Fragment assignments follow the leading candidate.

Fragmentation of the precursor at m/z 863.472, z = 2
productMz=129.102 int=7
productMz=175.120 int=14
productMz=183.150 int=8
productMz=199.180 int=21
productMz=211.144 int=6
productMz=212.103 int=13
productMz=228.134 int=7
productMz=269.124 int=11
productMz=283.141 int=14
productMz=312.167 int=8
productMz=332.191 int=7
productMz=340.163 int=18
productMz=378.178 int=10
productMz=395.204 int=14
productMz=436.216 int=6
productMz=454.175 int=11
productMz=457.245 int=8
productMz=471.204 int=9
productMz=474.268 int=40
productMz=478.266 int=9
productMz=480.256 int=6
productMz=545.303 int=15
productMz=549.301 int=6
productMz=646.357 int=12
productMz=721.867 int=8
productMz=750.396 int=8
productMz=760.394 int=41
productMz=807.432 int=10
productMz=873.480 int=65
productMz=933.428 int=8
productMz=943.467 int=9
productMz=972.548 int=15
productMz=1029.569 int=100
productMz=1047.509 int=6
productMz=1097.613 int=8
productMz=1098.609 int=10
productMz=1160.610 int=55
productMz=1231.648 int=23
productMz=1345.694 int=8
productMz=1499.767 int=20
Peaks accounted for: y1 (175.120) | y4 (474.268) | y5 (545.303) | y6 (646.357) | y7 (760.394) | y8 (873.480) | y9 (972.548) | y10 (1029.569) | y11 (1160.610) | y12 (1231.648) | y13 (1345.694) | y15 (1499.767) | y4-NH3 (457.245) | b5-NH3 (478.266) | b6-NH3 (549.301) | a2 (199.180) | int. PN (212.103) | int. IN (228.134) | int. GPN (269.124) | int. PNA (283.141) | int. GPNA (340.163) | int. PNAMG (471.204)
Shortlist:
* LIGPNAMGVINTAPTTR - 0.99
Modified residues: none
Share of listed intensity explained: 78%
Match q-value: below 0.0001
From protein: N-acetyltransferase domain-containing protein (FRAAL4900, Q0RG48)
Location: 343-359
Precursor neutral mass: 1724.929 Da
Residues the ladder does not order: G3-P4, P14-T16

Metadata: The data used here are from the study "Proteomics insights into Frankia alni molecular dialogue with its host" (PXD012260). The sample derives from Frankia alni ACN14a. Sample conditions: strain: ACN14a. Digest: trypsin. The instrument was Q Exactive.